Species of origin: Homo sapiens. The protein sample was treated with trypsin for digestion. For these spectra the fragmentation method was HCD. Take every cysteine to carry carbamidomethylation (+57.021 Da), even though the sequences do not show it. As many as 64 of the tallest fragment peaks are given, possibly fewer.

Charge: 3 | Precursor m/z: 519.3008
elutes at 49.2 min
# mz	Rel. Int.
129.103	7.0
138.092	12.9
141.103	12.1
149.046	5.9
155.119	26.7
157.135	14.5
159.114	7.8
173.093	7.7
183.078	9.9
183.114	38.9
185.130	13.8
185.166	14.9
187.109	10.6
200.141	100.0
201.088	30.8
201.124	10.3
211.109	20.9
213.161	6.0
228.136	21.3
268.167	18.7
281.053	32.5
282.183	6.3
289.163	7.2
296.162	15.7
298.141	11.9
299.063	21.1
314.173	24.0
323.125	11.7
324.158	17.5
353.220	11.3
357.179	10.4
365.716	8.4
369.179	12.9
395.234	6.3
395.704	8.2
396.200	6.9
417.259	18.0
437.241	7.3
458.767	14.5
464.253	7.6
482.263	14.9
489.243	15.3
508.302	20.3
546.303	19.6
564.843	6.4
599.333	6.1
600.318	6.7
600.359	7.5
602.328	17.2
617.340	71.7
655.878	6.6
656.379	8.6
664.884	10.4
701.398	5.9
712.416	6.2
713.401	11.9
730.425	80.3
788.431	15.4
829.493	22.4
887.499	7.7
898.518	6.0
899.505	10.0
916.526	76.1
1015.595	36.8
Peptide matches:
* NLEAIVSVIAERNK, confident
Molecular formula: C67H118N20O22; Mass error: +4.9 ppm; Cleavages seen: 10 of 13; Protein's organism: Homo sapiens; Neutral mass: 1554.881 Da
Identified fragments:
ion	m/z
a2	200.141
y6	730.425
y8	916.526
y5	617.340
y9	1015.595
internal EA	201.088
internal LEA	314.173
y7	829.493
b2	228.136
b2-17	211.109
y9^2	508.302
y4	546.303
y3	417.259
internal LEA-18	296.162
internal IV-28	185.166
internal AI-28	157.135
y8^2	458.767
internal AI	185.130
y6-17	713.401
internal VS	187.109
b3	357.179
y12^2	664.884
y8-17	899.505
internal EA-18	183.078
y12-18^2 M+1	656.379
y6^2	365.716
internal VS-28	159.114
internal EA-28	173.093
y11^2	600.359
y1-18	129.103
y5-17	600.318
y12-18^2	655.878
y10^2	564.843
y6-18	712.416
y5-18	599.333
internal IV	213.161
y8-18	898.518